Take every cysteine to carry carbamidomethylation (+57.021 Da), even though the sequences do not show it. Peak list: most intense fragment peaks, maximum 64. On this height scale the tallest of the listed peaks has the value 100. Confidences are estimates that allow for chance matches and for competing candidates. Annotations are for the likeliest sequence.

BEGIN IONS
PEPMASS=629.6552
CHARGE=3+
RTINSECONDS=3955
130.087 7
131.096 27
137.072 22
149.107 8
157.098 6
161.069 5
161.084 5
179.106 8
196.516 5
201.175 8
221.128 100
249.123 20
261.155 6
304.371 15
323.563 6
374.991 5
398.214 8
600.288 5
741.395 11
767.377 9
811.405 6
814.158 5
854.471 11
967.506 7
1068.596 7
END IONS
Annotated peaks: [(130.087, "y1-NH3"), (221.128, "a2"), (249.123, "b2"), (261.155, "y2"), (398.214, "y3"), (741.395, "y6"), (811.405, "y14-NH3^2"), (854.471, "y7"), (1068.596, "y9")]
Suggested sequence: TFSPEEQTLILSE[Methyl]HNK (confidence 40%)

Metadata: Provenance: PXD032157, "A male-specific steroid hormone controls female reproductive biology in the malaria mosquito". Sample: Anopheles gambiae str. PEST. Recorded for this sample: material: female atrium (lower reproductive tract); treatment: mated to unlabelled male; time: 24 hours post-mating; extract: pellet (insoluble fraction). The proteins had been digested by trypsin. Peptides were fragmented with HCD and the spectra were recorded on Q Exactive HF.